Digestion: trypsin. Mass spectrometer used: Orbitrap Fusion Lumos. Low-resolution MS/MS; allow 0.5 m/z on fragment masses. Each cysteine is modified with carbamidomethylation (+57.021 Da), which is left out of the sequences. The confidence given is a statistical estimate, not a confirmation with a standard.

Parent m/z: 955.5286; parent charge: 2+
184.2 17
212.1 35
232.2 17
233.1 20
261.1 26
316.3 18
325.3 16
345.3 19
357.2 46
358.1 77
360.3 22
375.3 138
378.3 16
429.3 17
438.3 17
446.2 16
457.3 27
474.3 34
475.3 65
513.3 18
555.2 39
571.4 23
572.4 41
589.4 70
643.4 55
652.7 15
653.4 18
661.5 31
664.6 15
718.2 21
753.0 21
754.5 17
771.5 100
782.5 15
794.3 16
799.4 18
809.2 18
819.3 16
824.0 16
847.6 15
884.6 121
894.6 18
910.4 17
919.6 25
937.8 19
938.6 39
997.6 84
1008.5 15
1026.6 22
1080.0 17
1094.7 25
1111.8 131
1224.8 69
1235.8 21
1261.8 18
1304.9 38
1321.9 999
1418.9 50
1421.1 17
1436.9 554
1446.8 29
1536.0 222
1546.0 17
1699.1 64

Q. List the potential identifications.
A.
* NPYVDPLNLLQANLLGR [99%]

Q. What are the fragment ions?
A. a2 184.2; b2 212.1; y2 232.2; y3 345.3; b3-H2O 357.2; b3-NH3 358.1; b3 375.3; b4-NH3 457.3; b4 474.3; b5-H2O 571.4; b5 589.4; y6 643.4; y12++ 661.5; y7 771.5; y8 884.6; y9 997.6; b9 1026.6; y10-NH3 1094.7; y10 1111.8; y11 1224.8; y12-NH3 1304.9; y12 1321.9; y13-H2O 1418.9; y13 1436.9; y14 1536.0; y15 1699.1

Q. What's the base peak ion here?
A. mz=1321.9; ion=y12; description=the last 12 residues (PLNLLQANLLGR), charge 1+

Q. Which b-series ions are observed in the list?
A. b2, b3, b4, b5 and b9.

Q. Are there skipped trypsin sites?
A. Missed cleavages: none.